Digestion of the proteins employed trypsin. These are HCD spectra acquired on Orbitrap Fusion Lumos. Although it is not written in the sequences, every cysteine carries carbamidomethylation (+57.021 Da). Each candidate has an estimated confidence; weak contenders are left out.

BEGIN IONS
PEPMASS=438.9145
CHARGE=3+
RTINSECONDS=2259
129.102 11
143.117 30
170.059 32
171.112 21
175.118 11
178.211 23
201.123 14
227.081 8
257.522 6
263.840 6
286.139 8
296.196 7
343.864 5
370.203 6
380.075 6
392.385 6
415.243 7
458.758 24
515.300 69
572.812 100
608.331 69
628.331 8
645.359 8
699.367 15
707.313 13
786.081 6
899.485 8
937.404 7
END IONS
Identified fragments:
175.118  y1 +R
645.359  y5
415.243  y7++ +LA
458.758  y8++ +S
515.300  y9++ +I
572.812  y10++ +D
608.331  y11++ +A
171.112  b2 +VA
286.139  b3 +D
628.331  y5-NH3
699.367  y6-NH3
899.485  y8-NH3
143.117  a2
201.123  IS internal
Sequences that fit:
#1 VADISLAAWGRR (confident)
Mods: none; Calculated monoisotopic mass: 1313.7204 Da; Explained intensity: 74%; Cleavages seen: 7 of 11; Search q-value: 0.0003